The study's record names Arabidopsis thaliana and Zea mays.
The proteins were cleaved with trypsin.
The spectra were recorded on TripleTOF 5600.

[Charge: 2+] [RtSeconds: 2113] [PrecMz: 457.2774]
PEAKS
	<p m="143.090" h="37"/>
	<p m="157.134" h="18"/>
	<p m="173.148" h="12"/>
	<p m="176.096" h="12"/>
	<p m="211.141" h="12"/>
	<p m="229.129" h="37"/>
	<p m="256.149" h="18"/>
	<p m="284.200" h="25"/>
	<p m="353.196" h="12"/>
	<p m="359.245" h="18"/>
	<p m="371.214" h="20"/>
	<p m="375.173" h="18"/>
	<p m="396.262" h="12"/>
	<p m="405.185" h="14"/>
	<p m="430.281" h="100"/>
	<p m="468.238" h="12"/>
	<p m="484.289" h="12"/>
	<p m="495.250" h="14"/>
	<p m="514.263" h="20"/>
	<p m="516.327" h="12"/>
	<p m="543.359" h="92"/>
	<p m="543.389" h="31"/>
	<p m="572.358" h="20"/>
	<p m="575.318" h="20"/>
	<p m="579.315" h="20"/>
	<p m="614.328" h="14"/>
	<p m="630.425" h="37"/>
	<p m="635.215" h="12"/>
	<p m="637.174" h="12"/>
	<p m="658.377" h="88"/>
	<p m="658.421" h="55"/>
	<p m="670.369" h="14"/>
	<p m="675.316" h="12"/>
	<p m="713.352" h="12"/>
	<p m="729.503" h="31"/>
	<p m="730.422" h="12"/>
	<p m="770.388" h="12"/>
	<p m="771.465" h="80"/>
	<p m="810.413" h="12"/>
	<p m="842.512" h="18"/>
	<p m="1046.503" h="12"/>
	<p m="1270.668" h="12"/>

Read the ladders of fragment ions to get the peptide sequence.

The 2+ precursor at m/z 457.2774 corresponds to a neutral mass of 912.540 Da.

From a start of water plus a proton (19.018), the y ions read from the C-terminal end:
y ion 359.245: +340.227 = residues left unassigned
y ion 430.281: +71.036 = A
y ion 543.359: +113.078 = L/I
y ion 658.377: +115.018 = D
y ion 771.465: +113.088 = L/I
y ion 842.512: +71.047 = A
Between the last y ion and the whole peptide (MH+): 71.04 = A

Putting the steps together: AALDLA[340.227]. This is not a full sequence. Mass does not tell L from I, so L stands for either.

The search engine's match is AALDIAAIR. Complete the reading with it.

- AIR: calculated 340.222, observed 340.227
Total: 912.539 Da calculated, 912.540 Da from the precursor.

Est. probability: 0.99
Peak identities:
y4 430.281
y5 543.359
y6 658.377
y7 771.465
y3 359.245
y8 842.512
b5 484.289